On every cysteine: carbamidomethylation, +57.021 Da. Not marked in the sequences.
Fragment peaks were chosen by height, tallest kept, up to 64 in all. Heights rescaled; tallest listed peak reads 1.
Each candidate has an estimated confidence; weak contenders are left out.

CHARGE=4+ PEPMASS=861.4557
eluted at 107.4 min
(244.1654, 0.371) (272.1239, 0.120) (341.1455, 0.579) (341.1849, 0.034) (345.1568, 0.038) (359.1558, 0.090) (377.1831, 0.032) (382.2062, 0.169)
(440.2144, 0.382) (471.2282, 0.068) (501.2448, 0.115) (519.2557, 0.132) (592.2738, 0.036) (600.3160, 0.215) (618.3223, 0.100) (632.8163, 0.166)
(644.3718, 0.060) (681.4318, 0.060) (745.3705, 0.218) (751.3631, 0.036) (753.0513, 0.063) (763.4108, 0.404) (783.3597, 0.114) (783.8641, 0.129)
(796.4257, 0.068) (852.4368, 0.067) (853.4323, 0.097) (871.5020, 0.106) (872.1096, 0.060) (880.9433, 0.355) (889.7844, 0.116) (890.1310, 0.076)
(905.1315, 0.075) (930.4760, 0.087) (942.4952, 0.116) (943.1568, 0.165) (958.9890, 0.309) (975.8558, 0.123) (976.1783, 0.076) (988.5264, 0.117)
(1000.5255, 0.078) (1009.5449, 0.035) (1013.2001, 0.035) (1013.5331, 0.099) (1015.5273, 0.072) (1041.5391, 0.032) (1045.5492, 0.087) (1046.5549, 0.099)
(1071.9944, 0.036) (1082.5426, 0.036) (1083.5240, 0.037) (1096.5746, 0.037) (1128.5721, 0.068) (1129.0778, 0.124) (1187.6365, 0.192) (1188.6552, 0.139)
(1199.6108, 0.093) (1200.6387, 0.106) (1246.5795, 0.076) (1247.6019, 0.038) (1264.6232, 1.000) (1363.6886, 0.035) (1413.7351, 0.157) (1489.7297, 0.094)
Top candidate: [Carbamyl]-LFNTVIVNKDPELGVGTLPEHDSQDAGPIVPK
Chance of being right: 90%
Modifications: carbamylation on the N-terminus
Calculated mass: 3441.7780 Da
Intensity explained: 40%
Backbone bonds with an ion: 11 of 31
Protein's organism: Homo sapiens
Precursor neutral mass: 3441.794 Da
Peak labels: 244.1654: y2, 341.1455: DAGP internal, 501.2448: b4-H2O, 519.2557: b4, 600.3160: b5-H2O, 618.3223: b5, 681.4318: y7, 745.3705: y14++, 852.4368: y16++, 880.9433: y17++, 930.4760: y18++, 942.4952: y27+++, 958.9890: y19++, 1015.5273: y20++, 1128.5721: y22++, 1129.0778: y22++ iso1, 1187.6365: b10, 1413.7351: b12, 1489.7297: y14

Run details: The sample analysed here came from Homo sapiens. Sample conditions: strain: U2OS; treatment: hydroxyurea; time: 24 h; extract: His10-SUMO-2 conjugate purification (denaturing). Protein digestion was performed with trypsin. Fragmentation was carried out by HCD.